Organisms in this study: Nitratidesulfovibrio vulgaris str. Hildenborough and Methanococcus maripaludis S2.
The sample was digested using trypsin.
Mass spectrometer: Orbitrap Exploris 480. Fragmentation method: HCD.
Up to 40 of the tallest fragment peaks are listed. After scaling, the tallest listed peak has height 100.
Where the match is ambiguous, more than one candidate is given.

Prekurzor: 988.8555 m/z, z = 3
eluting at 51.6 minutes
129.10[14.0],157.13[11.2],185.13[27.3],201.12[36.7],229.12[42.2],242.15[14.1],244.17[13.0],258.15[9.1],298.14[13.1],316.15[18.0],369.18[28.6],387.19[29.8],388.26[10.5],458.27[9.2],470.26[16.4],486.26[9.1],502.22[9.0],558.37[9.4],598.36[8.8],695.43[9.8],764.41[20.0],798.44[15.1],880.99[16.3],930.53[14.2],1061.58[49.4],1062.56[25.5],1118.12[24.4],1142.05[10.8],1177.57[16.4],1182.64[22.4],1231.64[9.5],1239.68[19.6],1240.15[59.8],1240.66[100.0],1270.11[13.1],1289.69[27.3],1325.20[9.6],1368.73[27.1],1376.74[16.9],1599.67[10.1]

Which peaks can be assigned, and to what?
1240.66: y24 2+ M+1, 1240.15: y24 2+, 1061.58: y21 2+, 229.12: b2, 201.12: a2, 387.19: b4, 369.18: b4-H2O, 185.13: int AL, 1289.69: y25 2+, 1368.73: y27 2+, 1118.12: y22 2+, 1182.64: y12, 1239.68: y13, 316.15: b3, 1376.74: y14, 880.99: y18 2+, 930.53: y19 2+, 242.15: int GLA, 129.10: y1-H2O, 298.14: b3-H2O, 157.13: int AL-CO, 388.26: y4, 695.43: y7, 1325.20: y26 2+, 1231.64: y24-NH3 2+, 558.37: y6, 458.27: a5, 258.15: int SAV, 486.26: b5

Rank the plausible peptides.
VESAVDEIFDVALSLHGTLSGEHGIGLAK
Match probability: 0.99